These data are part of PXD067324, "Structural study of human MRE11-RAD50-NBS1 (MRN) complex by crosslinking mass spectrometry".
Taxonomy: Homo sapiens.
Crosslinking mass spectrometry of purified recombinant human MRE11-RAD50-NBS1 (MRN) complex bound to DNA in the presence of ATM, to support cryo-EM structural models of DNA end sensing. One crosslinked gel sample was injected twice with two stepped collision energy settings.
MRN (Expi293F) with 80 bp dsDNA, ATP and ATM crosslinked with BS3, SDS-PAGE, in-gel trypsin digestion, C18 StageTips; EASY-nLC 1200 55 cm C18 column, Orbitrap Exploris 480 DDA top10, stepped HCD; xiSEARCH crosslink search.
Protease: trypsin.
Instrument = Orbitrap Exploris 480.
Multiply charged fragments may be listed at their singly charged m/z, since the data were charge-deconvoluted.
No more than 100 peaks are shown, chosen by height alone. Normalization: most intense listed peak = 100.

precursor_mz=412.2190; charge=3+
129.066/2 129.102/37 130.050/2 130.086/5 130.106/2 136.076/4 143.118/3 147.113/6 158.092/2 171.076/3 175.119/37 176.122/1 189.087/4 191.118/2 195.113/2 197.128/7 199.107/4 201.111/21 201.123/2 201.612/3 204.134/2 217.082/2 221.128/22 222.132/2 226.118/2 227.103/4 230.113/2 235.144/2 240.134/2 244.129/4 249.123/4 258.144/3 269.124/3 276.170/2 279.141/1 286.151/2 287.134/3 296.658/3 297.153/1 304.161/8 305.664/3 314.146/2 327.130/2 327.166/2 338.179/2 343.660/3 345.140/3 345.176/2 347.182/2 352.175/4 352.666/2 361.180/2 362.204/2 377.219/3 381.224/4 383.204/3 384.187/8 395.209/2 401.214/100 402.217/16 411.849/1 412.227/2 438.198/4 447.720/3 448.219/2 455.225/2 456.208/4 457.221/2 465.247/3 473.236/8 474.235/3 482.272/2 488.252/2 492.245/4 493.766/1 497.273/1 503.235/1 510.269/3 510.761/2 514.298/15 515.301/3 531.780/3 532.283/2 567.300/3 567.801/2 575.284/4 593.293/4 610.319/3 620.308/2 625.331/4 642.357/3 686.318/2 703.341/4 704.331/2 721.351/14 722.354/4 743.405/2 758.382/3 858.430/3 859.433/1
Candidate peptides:
1. TFKN[Deamidated]TQLPER (99%)
Chemical formula: C54H87N15O18
Monoisotopic mass: 1233.6354 Da
Mass error: -0.1 ppm
From protein: Serine-protein kinase ATM (ATM, Q13315)
Protein positions: 2264-2273
Species: Homo sapiens
Precursor neutral mass: 1233.635 Da
Labelled peaks:
mz,ion
401.214,y(3)
175.119,y(1)
221.128,a(2)
201.111,y(3)++
402.217,y(3) isotope
514.298,y(4)
721.351,b(6)
304.161,y(2)
384.187,y(3)-NH3
473.236,internal-KN[Deamidated]TQ
722.354,b(6) isotope
227.103,internal-PE
492.245,b(4)
575.284,b(5)-H2O
593.293,b(5)
249.123,b(2)
625.331,y(5)-NH3
199.107,internal-PE-CO
189.087,internal-N[Deamidated]T-CO
703.341,b(6)-H2O
244.129,internal-KN[Deamidated]
352.175,b(6)-H2O++
383.204,y(3)-H2O
345.140,internal-N[Deamidated]TQ
515.301,y(4) isotope
858.430,y(7)
474.235,internal-KN[Deamidated]TQ isotope
567.300,y(9)++
201.612,y(3)++ isotope
377.219,b(3)
642.357,y(5)
287.134,y(2)-NH3
158.092,y(1)-NH3
276.170,internal-FK
743.405,y(6)
361.180,b(6)++
567.801,y(9)++ isotope
352.666,b(6)-NH3++
217.082,internal-N[Deamidated]T
704.331,b(6)-NH3
286.151,y(2)-H2O
222.132,a(2) isotope
327.166,internal-KN[Deamidated]T-H2O
230.113,internal-TQ
327.130,internal-N[Deamidated]TQ-H2O
345.176,internal-KN[Deamidated]T
497.273,y(4)-NH3
297.153,b(5)++
176.122,y(1) isotope
859.433,y(7) isotope
493.766,y(8)++